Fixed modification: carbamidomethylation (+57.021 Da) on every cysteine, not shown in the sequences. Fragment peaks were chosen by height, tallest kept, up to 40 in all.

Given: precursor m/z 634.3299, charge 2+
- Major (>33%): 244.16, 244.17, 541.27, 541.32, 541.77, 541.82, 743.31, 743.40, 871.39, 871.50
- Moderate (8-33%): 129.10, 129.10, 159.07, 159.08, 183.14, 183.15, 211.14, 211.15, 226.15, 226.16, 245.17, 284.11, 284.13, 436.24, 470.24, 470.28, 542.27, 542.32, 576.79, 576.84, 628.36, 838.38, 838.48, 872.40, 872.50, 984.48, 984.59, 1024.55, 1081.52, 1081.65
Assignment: DAPLKDGTPEPK
Confidence: 99%
Competing matches: none in contention
PTMs: none; Molecular formula: C55H90N14O20; Precursor error: -0.3 ppm; Bond coverage: 8 of 11; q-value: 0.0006; Organism: Homo sapiens; Observed mass: 1266.645 Da
Annotated peaks:
m/z 244.17: y2
m/z 470.28: y4
m/z 628.36: y6
m/z 743.40: y7
m/z 871.39: y8
m/z 436.24: y8++
m/z 984.59: y9
m/z 1081.52: y10
m/z 541.32: y10++
m/z 576.84: y11++
m/z 284.11: b3
m/z 1024.55: b10
m/z 129.10: y1-H2O
m/z 226.16: y2-H2O
m/z 159.08: a2

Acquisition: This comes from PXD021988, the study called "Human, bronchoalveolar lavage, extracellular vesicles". Biological source: Homo sapiens. Sample details: material: bronchoalveolar lavage fluid; extract: large extracellular vesicles; clinical group: lung cancer. Protease used: trypsin. The peptides were measured on Orbitrap Fusion Lumos. MS2 resolution: low (0.5 m/z tolerance).